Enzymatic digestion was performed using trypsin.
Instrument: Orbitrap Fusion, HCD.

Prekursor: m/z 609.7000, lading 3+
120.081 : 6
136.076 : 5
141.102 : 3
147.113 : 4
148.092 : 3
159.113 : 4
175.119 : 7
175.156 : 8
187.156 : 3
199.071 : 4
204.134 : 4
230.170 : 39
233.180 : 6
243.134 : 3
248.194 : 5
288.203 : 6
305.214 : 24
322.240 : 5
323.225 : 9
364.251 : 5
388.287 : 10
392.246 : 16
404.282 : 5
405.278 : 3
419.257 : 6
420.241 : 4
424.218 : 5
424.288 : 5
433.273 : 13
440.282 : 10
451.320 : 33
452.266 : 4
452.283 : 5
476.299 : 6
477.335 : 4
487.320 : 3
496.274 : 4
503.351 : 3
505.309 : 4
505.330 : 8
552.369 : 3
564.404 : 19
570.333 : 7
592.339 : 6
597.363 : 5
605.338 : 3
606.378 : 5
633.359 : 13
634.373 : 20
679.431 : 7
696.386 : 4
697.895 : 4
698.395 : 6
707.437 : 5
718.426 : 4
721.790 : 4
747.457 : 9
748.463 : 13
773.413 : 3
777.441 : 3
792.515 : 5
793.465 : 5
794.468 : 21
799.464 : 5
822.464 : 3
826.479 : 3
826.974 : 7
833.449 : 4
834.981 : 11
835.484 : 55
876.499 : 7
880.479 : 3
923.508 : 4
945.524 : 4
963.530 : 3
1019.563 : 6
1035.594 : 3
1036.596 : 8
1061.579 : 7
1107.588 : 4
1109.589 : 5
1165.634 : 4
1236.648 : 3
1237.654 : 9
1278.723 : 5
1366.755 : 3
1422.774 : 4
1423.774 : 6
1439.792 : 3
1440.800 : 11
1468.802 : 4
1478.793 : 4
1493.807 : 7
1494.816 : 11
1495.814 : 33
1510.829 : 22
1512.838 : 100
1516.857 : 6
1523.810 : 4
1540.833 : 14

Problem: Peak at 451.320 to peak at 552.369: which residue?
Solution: Between the peaks lies a gap of 101.049, matching threonine (T), for which the residue mass is 101.048.

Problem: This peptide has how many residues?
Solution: Residue count: 11.

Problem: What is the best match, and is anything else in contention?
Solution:
1. [+304.2071]-SIELESVRGTK[+304.2071]: confident

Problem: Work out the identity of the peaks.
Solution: y1 (451.320), intact tag (305.214), b3 (634.373), b1 (392.246), y4-NH3 (748.463), b4 (747.457), b2 (505.330), b5 (876.499), y6 2+ (476.299), y8 2+ (597.363), a3 (606.378), a1 (364.251), b6-H2O (945.524), y10 2+ (718.426), a2 (477.335), y2 (552.369), b6 (963.530), b2-H2O (487.320)

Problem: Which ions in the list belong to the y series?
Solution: y1, y2, y6, y8 and y10.

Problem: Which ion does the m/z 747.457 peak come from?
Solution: It is b4 at m/z 747.457: the first 4 residues (SIEL), charge 1+.

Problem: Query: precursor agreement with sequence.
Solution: With a calculated m/z of 609.6992, the error comes to +1.3 ppm.

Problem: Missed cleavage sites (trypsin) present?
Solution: Yes; the enzyme missed 1, after R8.